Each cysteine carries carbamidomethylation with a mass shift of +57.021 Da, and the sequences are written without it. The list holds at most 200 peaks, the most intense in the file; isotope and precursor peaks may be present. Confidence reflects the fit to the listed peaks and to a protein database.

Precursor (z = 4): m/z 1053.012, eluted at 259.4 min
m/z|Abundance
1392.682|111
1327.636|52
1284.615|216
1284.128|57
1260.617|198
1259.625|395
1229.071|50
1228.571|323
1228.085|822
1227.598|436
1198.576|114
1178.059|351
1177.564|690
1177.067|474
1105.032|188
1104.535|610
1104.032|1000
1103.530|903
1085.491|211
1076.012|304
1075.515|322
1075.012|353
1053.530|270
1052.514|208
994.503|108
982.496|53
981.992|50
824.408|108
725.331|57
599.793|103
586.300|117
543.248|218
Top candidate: MQLNVNDAQAIEVSELTFGGEFNETLVHQAVVAYMAGGR
Match confidence: probable
Modified residues: none
Elemental formula: C183H286N50O60S2
Bond coverage: 14 of 38
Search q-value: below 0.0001
Protein: Large ribosomal subunit protein uL4 (rplD, Q88QN4)
Taxon: Pseudomonas putida
Stretches of unproven order: M1-V5, N6-A10, V13-E15, G20-E21, F22-V27, H28-Q29, A30-V31, A33-R39
What each peak is: 725.331 y7; 824.408 y8; 994.503 y10; 1259.625 y12; 981.992 y18²⁺; 1075.012 y20²⁺; 1103.530 y21²⁺; 1177.067 y22²⁺; 1227.598 y23²⁺; 1284.128 y24²⁺; 586.300 b5; 1085.491 b10; 1198.576 b11; 1327.636 b12; 982.496 y18²⁺ M+1; 1075.515 y20²⁺ M+1; 1076.012 y20²⁺ M+2; 1104.032 y21²⁺ M+1; 1104.535 y21²⁺ M+2; 1105.032 y21²⁺ M+3; 1177.564 y22²⁺ M+1; 1178.059 y22²⁺ M+2

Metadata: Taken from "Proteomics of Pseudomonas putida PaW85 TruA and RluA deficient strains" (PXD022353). Sampled organism(s): Pseudomonas putida KT2440. Sample conditions: strain: PaW85 (KT2440 isogenic); material: whole cells; genotype: rluA deletion; medium: M9 glucose + casamino acids; time: mid-log phase. The protein sample was treated with trypsin for digestion. Acquisition was done on LTQ Orbitrap XL.